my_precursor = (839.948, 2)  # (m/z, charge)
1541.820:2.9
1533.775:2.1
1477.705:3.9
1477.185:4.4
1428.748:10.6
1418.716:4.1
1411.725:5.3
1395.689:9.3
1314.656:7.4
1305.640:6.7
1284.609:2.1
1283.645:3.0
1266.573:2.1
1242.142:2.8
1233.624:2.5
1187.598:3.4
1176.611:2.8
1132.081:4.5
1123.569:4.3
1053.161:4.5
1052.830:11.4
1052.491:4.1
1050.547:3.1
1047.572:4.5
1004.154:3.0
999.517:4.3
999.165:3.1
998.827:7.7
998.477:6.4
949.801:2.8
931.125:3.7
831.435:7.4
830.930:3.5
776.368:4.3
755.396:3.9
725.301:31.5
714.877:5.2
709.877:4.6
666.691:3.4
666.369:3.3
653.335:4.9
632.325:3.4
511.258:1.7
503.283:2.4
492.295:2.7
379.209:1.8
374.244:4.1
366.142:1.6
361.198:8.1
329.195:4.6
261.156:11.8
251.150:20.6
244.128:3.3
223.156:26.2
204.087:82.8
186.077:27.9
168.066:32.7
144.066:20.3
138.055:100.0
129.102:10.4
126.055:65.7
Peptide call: HIQLAVRNDEELNK (confident, 99%)
Matched intensity: 24% | Cleavages seen: 8 of 13 | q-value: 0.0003 | Protein: Histone H2A (P40282) | Position in protein: 83-96 | Taxon: Plasmodium falciparum | Order taken from the database: A5-D9, N13-K14
Annotated peaks:
  129.102 y1-H2O
  223.156 a2
  244.128 y2-NH3
  251.150 b2
  261.156 y2
  361.198 b3-H2O
  374.244 y3
  379.209 b3
  492.295 b4
  503.283 y4
  632.325 y5
  653.335 b11++
  709.877 b12++
  714.877 y12++
  831.435 parent-NH3++
  1047.572 b9
  1176.611 b10
  1187.598 y10
  1283.645 y11-NH3
  1305.640 b11
  1411.725 y12-NH3
  1428.748 y12
  1541.820 y13

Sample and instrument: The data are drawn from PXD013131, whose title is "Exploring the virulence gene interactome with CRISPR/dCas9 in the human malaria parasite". organism=Plasmodium falciparum 3D7. The sample: strain: 3D7. Enzyme: trypsin. MS instrument: Q Exactive HF-X | fragmentation: HCD.